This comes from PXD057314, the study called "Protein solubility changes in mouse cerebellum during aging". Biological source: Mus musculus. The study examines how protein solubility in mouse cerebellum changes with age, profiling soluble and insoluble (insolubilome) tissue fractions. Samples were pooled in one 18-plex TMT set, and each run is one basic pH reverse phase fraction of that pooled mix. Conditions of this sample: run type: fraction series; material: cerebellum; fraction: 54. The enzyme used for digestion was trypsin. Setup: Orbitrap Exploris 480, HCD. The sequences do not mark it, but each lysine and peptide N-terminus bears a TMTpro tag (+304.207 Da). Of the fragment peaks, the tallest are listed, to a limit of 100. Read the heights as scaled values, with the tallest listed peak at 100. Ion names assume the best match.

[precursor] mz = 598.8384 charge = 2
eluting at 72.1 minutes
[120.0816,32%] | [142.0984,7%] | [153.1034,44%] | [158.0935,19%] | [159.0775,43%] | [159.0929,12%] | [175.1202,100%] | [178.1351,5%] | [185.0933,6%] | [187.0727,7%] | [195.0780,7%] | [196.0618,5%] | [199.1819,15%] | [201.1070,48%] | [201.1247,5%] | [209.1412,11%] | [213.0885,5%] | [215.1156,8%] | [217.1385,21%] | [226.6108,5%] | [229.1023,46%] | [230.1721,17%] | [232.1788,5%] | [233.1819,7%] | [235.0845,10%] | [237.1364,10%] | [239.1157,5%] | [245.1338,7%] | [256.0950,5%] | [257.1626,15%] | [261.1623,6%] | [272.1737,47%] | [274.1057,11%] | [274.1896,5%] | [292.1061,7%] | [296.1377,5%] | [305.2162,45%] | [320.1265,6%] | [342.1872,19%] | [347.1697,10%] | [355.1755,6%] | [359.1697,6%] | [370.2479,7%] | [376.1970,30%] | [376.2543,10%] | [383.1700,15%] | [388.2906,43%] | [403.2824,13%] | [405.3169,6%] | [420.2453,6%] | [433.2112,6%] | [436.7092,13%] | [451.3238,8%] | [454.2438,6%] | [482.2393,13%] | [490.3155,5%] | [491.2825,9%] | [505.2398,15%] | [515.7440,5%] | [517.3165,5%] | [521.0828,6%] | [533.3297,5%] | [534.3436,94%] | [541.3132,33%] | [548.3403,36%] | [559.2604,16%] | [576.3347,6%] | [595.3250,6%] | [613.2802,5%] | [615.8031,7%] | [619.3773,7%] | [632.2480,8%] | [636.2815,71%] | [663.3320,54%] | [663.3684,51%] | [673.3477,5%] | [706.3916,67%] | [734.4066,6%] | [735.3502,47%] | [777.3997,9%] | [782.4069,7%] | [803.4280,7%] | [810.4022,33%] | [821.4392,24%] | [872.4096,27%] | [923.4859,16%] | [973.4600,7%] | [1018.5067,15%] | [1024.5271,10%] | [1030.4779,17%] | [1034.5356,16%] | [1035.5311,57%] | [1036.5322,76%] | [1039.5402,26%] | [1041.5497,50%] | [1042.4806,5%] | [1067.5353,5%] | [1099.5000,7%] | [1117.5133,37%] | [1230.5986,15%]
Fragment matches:
175.12	y(1) +R
274.19	y(2) +V
534.34	y(4) +FL
706.39	y(6) +GD
376.25	b(1) +A
491.28	b(2) +D
663.33	b(4) +GD
810.40	b(5) +F
923.49	b(6) +L
158.09	y(1)-NH3
257.16	y(2)-NH3
370.25	y(3)-NH3
517.32	y(4)-NH3
782.41	a(5)
320.13	GDF internal
433.21	GDFL internal
120.08	imm F
305.22	whole tag
Best match: ADGDFLVR
Match probability: 0.99
Mass error: +8.4 ppm
Share of listed intensity explained: 28%
Bonds covered: 6 of 7
Protein match: SHC-transforming protein 2 (Shc2, Q8BMC3)
Residues: 494-501
Taxon: Mus musculus
Precursor neutral mass: 1195.662 Da